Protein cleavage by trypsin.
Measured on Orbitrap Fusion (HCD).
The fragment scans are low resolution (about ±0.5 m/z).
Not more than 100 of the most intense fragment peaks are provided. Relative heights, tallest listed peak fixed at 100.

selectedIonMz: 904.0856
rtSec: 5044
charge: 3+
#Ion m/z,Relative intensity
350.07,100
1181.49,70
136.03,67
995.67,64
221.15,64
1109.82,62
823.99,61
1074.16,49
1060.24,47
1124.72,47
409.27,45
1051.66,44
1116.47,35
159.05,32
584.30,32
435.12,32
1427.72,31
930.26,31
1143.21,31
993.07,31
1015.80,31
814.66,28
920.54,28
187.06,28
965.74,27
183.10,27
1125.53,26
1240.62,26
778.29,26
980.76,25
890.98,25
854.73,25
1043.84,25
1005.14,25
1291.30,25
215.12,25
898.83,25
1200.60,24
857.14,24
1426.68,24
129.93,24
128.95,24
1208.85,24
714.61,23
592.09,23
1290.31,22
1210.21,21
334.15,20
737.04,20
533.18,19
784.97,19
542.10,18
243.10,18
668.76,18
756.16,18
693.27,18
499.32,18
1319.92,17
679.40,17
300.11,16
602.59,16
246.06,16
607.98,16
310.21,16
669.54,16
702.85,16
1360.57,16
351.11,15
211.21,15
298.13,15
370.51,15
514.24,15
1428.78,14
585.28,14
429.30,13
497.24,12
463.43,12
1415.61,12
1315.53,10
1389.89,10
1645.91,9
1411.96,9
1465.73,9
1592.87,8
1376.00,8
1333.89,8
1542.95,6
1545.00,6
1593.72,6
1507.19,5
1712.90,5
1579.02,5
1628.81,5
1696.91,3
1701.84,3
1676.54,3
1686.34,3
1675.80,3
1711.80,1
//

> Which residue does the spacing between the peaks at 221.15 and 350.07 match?
Observed 128.92, residue mass 129.04, matched to glutamate (E).

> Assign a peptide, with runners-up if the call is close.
{"YGEIEEMNVCDNLGDHLVGNVYVK": 0.99}

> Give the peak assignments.
136.03 = immonium Y; 221.15 = b2; 246.06 = y2; 350.07 = b3; 351.11 = b3 M+1; 409.27 = y3; 592.09 = b5; 679.40 = y6; 693.27 = a6; 714.61 = y13++; 756.16 = b13++; 778.29 = y7; 930.26 = y17++; 995.67 = y18++; 1060.24 = y19++; 1124.72 = y20++; 1181.49 = y21++; 1200.60 = y11; 1427.72 = y13; 1428.78 = y13 M+1; 1542.95 = y14; 1628.81 = y15-NH3; 1645.91 = y15

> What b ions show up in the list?
b2, b3, b5 and b13.

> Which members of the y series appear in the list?
y2, y3, y6, y7, y11, y13, y14, y15, y17, y18, y19, y20 and y21.

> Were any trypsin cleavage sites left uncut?
The peptide contains none.